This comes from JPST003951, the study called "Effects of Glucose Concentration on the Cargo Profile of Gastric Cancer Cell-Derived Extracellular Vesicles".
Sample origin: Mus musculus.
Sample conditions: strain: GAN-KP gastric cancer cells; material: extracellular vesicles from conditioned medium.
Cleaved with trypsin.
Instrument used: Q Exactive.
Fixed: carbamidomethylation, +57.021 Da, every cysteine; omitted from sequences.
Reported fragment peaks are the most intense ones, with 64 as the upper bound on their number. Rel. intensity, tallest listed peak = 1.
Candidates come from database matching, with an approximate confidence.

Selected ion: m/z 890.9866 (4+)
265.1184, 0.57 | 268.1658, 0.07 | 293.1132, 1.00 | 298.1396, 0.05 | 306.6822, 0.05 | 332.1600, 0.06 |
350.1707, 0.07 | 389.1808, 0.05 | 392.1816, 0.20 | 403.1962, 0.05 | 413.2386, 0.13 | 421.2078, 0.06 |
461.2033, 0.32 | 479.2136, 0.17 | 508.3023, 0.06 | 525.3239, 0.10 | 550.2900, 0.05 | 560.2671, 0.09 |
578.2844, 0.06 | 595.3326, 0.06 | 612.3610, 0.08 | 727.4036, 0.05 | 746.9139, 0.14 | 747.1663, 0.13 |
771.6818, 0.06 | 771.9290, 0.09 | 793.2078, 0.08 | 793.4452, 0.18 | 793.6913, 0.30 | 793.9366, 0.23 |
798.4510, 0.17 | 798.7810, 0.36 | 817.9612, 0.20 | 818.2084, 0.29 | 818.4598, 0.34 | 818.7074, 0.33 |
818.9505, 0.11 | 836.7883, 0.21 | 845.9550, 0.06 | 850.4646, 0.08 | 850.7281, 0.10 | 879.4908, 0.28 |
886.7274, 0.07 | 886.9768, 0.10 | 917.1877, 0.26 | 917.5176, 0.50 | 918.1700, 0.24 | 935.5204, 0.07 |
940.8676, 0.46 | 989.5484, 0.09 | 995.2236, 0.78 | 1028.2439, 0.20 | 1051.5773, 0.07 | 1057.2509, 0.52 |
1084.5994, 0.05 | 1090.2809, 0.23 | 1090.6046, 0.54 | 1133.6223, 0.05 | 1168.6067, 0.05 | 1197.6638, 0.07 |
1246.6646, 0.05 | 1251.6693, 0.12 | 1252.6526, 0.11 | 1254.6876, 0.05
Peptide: YEVSVYALKDTLTSRPAQGVITTLENVSPPRR
Assignment confidence: 0.90
Calculated mass: 3559.8998 Da; Intensity explained: 74%; Bonds covered: 12 of 31; Protein match: Fibronectin (Fn1, P11276); Residues: 1878-1909; Neutral mass: 3559.917 Da; Order not fixed by the main ion series: Y1-E2, T11-E25, N26-V27, P29-R32
Interpreted peaks: a2 at 265.1184; b2 at 293.1132; y5(2+) at 306.6822; SVY-H2O internal at 332.1600; SVY internal at 350.1707; b3 at 392.1816; y7(2+) at 413.2386; SVYA internal at 421.2078; b4-H2O at 461.2033; b4 at 479.2136; y4-NH3 at 508.3023; y4 at 525.3239; a5 at 550.2900; b5-H2O at 560.2671; b5 at 578.2844; y5-NH3 at 595.3326; y5 at 612.3610; y22(3+) at 798.4510; y22(3+) M+1 at 798.7810; y30(4+) at 817.9612; y30(4+) M+1 at 818.2084; y30(4+) M+2 at 818.4598; y30(4+) M+3 at 818.7074; y23(3+) at 836.7883; y24(3+) at 879.4908; precursor-NH3(4+) at 886.7274; precursor-NH3(4+) M+1 at 886.9768; y25(3+) at 917.1877; y25(3+) M+1 at 917.5176; y26(3+) at 940.8676; y27(3+) at 995.2236; y28(3+) at 1028.2439; y29(3+) at 1057.2509; y30(3+) at 1090.2809; b10 at 1168.6067; y11-H2O at 1251.6693; y11-NH3 at 1252.6526; y23(2+) at 1254.6876